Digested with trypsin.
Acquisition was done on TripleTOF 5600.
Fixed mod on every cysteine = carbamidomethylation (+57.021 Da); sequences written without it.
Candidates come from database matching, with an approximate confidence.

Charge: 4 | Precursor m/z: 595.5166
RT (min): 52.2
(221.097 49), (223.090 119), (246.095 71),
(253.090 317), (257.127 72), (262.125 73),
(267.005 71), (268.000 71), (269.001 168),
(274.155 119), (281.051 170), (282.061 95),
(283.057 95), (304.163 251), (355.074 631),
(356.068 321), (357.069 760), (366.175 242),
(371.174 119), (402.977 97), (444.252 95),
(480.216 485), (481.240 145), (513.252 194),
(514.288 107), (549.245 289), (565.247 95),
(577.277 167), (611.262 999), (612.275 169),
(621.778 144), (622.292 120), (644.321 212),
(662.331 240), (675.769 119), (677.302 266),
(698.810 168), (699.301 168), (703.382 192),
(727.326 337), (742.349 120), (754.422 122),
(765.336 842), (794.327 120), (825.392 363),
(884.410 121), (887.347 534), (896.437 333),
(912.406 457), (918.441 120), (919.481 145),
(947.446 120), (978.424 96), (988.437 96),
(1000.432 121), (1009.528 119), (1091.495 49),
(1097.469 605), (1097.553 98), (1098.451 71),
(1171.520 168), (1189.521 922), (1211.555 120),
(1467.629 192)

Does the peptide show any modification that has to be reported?
Modifications to report: none.

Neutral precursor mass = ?
2378.037 Da, from (m/z − 1.00728) × 4.

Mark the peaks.
253.090 [b2] | 257.127 [internal AGQ] | 304.163 [y2] | 366.175 [b3] | 371.174 [internal PLC] | 480.216 [b4] | 549.245 [y9(2+)] | 611.262 [b5] | 698.810 [y12(2+)] | 765.336 [b7] | 884.410 [a8] | 887.347 [y7] | 912.406 [b8] | 1000.432 [y8] | 1097.469 [y9] | 1467.629 [y13]

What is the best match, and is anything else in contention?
{"DHINMPGFAGQNPLCGHNDER": "confident, 99%"}

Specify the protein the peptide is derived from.
Purine nucleoside phosphorylase (pnp6, A0A8K9UQY5), residues 146 to 166.

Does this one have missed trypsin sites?
Zero.